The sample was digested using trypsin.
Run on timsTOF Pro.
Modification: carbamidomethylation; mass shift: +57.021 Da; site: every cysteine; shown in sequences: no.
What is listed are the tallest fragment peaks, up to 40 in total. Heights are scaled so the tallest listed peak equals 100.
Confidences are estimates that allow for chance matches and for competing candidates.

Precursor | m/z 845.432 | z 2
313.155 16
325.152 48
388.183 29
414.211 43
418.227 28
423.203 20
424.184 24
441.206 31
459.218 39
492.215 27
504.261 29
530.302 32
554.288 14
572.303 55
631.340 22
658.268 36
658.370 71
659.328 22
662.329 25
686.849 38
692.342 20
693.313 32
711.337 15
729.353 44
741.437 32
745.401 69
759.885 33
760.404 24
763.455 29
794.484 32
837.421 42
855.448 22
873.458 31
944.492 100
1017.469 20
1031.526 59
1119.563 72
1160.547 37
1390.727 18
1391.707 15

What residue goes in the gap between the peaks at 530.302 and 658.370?
It works out to 128.068, which fits glutamine (Q) (residue mass 128.059).

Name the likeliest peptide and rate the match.
TAQSALSSAQSQLGNAR (99%)

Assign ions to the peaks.
530.302 [y5], 658.370 [y6], 745.401 [y7], 873.458 [y8], 944.492 [y9], 1031.526 [y10], 388.183 [b4], 459.218 [b5], 572.303 [b6], 659.328 [b7], 1160.547 [b12], 855.448 [y8-18], 686.849 [y14-17^2+], 441.206 [b5-18], 554.288 [b6-18], 729.353 [b8-17], 631.340 [a7]

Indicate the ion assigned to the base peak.
m/z 944.492 represents y9, namely the last 9 residues (AQSQLGNAR), charge 1+.

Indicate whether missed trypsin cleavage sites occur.
None.